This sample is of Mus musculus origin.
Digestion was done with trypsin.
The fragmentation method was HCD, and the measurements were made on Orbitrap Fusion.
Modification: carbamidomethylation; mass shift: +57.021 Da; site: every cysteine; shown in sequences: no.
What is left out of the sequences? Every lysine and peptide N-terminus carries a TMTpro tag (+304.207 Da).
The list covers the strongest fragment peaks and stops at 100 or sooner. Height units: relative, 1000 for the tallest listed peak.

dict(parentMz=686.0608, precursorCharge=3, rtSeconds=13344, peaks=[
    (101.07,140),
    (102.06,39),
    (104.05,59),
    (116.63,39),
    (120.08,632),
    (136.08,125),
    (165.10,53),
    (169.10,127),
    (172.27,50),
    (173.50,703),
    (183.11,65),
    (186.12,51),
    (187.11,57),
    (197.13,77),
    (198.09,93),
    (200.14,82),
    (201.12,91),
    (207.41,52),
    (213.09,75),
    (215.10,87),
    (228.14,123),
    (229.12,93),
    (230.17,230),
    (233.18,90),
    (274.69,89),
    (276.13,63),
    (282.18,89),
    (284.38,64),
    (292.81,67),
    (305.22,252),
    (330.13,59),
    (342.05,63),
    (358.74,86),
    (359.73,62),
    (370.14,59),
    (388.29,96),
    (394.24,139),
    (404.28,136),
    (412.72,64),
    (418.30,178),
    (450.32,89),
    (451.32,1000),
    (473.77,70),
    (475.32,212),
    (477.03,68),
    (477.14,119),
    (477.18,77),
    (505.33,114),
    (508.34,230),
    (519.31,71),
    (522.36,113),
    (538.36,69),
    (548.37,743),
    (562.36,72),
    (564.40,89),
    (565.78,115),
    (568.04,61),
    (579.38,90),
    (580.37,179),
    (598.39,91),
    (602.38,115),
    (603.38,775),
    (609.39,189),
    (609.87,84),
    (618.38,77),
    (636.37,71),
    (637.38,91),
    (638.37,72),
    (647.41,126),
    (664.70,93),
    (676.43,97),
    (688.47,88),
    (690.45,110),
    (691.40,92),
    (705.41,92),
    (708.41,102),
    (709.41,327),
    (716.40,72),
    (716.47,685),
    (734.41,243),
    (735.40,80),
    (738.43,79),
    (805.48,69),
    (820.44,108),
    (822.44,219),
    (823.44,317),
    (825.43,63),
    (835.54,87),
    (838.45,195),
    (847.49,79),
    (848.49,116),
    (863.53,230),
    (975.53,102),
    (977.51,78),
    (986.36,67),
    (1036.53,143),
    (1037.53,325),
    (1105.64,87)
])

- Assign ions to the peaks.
  m/z 451.32: y1 +K
m/z 580.37: y2 +E
m/z 709.41: y3 +E
m/z 838.45: y4 +E
m/z 475.32: b2 +GI
m/z 603.38: b3 +Q
m/z 716.47: b4 +I
m/z 863.53: b5 +F
m/z 1105.64: b7 +QN
m/z 562.36: y2-H2O
m/z 691.40: y3-H2O
m/z 820.44: y4-H2O
m/z 688.47: a4
m/z 835.54: a5
m/z 101.07: imm(Q)
m/z 102.06: imm(E)
m/z 120.08: imm(F)
m/z 305.22: cleaved tag

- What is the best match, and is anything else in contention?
  GIQIFQNLEEEK [90%]
Another precursor seems to contribute: ISMADVDLNVAAPK [z=3] - b2 505.33, y2 548.37, b3 636.37, y4 690.45, b5 822.44, b7 1036.53